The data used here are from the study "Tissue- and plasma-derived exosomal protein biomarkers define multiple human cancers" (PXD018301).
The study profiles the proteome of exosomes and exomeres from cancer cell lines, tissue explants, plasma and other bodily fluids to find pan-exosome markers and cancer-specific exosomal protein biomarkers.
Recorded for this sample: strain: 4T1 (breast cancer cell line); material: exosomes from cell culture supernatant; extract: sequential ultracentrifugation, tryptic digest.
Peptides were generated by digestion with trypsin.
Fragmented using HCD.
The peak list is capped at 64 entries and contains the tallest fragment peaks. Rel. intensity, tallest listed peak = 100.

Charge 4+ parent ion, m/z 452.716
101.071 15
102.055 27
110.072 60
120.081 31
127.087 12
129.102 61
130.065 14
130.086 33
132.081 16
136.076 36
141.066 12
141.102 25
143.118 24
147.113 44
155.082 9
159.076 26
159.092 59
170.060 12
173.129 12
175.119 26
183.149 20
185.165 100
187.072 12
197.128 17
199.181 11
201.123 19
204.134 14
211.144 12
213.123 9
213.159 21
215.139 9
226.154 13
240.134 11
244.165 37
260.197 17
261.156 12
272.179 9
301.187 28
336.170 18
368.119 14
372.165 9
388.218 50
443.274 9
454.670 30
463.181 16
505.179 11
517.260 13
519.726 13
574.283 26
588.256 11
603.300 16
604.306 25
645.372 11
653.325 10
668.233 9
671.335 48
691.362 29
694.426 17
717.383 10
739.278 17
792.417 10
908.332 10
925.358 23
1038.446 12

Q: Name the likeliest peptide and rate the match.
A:
1) VIWAYHHDDPGESGPK, 99%

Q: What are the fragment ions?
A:
* 185.165 = a(2)
* 129.102 = y(1)-18
* 110.072 = imm H
* 159.092 = imm W
* 388.218 = y(4)
* 671.335 = y(7)
* 147.113 = y(1)
* 244.165 = y(2)
* 136.076 = imm Y
* 130.086 = y(1)-17
* 301.187 = y(3)
* 102.055 = imm E
* 159.076 = int GE-28
* 574.283 = y(6)
* 213.159 = b(2)
* 336.170 = y(7)(2+)
* 368.119 = int HDD
* 517.260 = y(5)
* 519.726 = y(10)(2+)
* 226.154 = y(2)-18
* 1038.446 = y(10)
* 187.072 = int GE
* 127.087 = int PG-28
* 588.256 = y(11)(2+)
* 505.179 = int HHDD
* 653.325 = y(7)-18
* 372.165 = int AYH
* 155.082 = int PG

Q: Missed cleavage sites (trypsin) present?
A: Missed sites: 0.